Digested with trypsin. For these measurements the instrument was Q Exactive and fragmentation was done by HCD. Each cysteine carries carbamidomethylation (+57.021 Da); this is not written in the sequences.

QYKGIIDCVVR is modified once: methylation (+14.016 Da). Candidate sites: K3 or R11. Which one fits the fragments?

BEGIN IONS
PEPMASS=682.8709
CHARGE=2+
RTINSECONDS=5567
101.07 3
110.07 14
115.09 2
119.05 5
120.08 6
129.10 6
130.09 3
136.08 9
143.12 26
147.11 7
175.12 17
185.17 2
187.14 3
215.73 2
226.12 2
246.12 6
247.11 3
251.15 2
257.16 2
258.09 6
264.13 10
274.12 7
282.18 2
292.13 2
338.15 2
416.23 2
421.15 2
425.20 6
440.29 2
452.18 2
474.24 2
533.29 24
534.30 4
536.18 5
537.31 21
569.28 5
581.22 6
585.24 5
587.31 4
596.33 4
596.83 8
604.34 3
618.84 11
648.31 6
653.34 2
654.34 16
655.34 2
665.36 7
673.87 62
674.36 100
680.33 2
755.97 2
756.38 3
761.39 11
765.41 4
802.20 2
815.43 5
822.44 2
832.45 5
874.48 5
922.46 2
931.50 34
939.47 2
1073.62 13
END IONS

The ion evidence from y1+ at 175.12, y4+ at 533.29 and y8+ at 931.50 matches a modified K3 and not a modification on R11. Modification site K3, peptide QYK[Methyl]GIIDCVVR.

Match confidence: fairly high
Matched peaks: {"a1+": 101.07, "imm(Y)": 136.08, "y1+": 175.12, "y2-NH3+": 257.16, "a2+": 264.13, "b2-H2O+": 274.12, "b2+": 292.13, "b3-H2O+": 416.23, "b4-NH3+": 474.24, "y4+": 533.29, "y9++": 537.31, "b5-NH3+": 587.31, "b5+": 604.34, "y10++": 618.84, "y5+": 648.31, "parent-H2O++": 673.87, "parent-NH3++": 674.36, "y6+": 761.39, "b7-NH3+": 815.43, "b7+": 832.45, "y7+": 874.48, "y8+": 931.50, "y9+": 1073.62}